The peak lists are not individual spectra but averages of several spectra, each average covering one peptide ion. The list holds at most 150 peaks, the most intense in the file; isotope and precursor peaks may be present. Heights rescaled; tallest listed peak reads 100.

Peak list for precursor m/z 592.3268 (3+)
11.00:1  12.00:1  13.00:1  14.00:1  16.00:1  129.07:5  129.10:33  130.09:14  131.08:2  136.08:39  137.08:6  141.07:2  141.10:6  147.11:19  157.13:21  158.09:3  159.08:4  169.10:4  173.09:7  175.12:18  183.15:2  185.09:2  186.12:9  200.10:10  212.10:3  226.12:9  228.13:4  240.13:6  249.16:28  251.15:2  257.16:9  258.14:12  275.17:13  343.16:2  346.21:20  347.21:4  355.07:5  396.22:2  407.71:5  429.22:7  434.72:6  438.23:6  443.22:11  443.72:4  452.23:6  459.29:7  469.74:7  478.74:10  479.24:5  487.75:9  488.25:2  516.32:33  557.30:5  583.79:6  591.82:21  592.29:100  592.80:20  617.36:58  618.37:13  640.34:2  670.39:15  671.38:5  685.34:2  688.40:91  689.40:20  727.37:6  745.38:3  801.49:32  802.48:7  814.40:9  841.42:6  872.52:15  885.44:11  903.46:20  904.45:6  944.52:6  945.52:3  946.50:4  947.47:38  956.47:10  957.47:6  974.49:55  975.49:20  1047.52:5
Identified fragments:
* 688.40 = y7+
* 617.36 = y6+
* 974.49 = b11+
* 516.32 = y5+
* 129.10 = y1-H2O+
* 801.49 = y8+
* 689.40 = y7+ isotope
* 346.21 = y3+
* 903.46 = b10+
* 975.49 = b11+ isotope
* 147.11 = y1+
* 670.39 = y7-H2O+
* 872.52 = y9+
* 130.09 = y1-NH3+
* 618.37 = y6+ isotope
* 275.17 = y2+
* 258.14 = y2-NH3+
* 443.22 = b10-H2O++
* 885.44 = b10-H2O+
* 200.10 = int AQ
* 478.74 = b11-H2O++
* 487.75 = b11++
* 814.40 = b9-H2O+
* 186.12 = a3+
* 257.16 = y2-H2O+
* 802.48 = y8+ isotope
* 173.09 = int AT
* 459.29 = y4+
* 904.45 = b10+ isotope
* 452.23 = b10++
* 671.38 = y7-NH3+
* 407.71 = b9-H2O++
* 479.24 = b11-NH3++
* 159.08 = int TG
* 946.50 = a11+
* 443.72 = b10-H2O++ isotope
* 347.21 = y3+ isotope
* 141.07 = int TG-H2O
* 488.25 = b11++ isotope
* 131.08 = int TG-CO
Top hit: GGVGKTTSS(cam)AAIATGLAQK
Reliability: firm
Alternatives: none
Calculated mass: 1773.9585 Da
Bonds covered: 9 of 18
Protein: Septum site-determining protein MinD (minD, P0AEZ3)
Position in protein: 12-30
Organism: Escherichia coli
Stretches of unproven order: G1-A10

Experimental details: Sample: Escherichia coli. Ion dissociation was performed by HCD.